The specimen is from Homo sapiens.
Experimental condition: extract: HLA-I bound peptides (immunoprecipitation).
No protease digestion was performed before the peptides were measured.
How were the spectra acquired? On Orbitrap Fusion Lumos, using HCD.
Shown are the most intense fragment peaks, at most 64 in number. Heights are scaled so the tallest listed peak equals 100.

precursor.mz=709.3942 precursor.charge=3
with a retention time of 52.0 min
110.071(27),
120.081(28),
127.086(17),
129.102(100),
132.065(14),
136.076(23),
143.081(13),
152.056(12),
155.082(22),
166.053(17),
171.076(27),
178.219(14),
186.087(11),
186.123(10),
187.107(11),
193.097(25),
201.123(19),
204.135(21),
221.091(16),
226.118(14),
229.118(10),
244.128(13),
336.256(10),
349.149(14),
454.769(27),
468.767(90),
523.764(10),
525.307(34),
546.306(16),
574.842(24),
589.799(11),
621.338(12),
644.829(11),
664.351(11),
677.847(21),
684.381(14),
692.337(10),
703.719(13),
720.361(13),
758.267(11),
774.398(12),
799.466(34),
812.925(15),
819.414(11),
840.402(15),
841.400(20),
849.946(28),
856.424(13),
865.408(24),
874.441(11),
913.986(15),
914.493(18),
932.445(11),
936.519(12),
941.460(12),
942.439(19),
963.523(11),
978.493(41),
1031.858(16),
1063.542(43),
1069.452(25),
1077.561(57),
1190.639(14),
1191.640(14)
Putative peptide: LSVKAQTAHIVLEDGTKMKG (0.99)
Modifications: none | Formula: C92H160N26O29S | Error: +2.0 ppm | Share of listed intensity explained: 43% | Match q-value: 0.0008 | Protein: Carbamoyl-phosphate synthase [ammonia], mitochondrial (CPS1, P31327) | Position in protein: 39-58 | Organism: Homo sapiens | Precursor neutral mass: 2125.161 Da | Order not fixed by the main ion series: L1-S2, A5-A8, E13-D14, G15-M18, K19-G20
Interpreted peaks:
110.071(27) immonium H,
120.081(28) none,
127.086(17) none,
129.102(100) none,
132.065(14) none,
136.076(23) none,
143.081(13) none,
152.056(12) none,
155.082(22) none,
166.053(17) none,
171.076(27) none,
178.219(14) none,
186.087(11) none,
186.123(10) y2-H2O,
187.107(11) y2-NH3,
193.097(25) none,
201.123(19) b2,
204.135(21) y2,
221.091(16) none,
226.118(14) none,
229.118(10) none,
244.128(13) none,
336.256(10) none,
349.149(14) none,
454.769(27) none,
468.767(90) b9++,
523.764(10) none,
525.307(34) b10++,
546.306(16) y5-H2O,
574.842(24) b11++,
589.799(11) none,
621.338(12) y6,
644.829(11) none,
664.351(11) y12++,
677.847(21) none,
684.381(14) none,
692.337(10) none,
703.719(13) prec-NH3+++,
720.361(13) none,
758.267(11) none,
774.398(12) none,
799.466(34) b8,
812.925(15) none,
819.414(11) none,
840.402(15) none,
841.400(20) none,
849.946(28) y16++,
856.424(13) none,
865.408(24) y8,
874.441(11) none,
913.986(15) y17++,
914.493(18) y17++ M+1,
932.445(11) none,
936.519(12) b9,
941.460(12) none,
942.439(19) none,
963.523(11) y18++,
978.493(41) y9,
1031.858(16) none,
1063.542(43) none,
1069.452(25) none,
1077.561(57) y10,
1190.639(14) y11,
1191.640(14) y11 M+1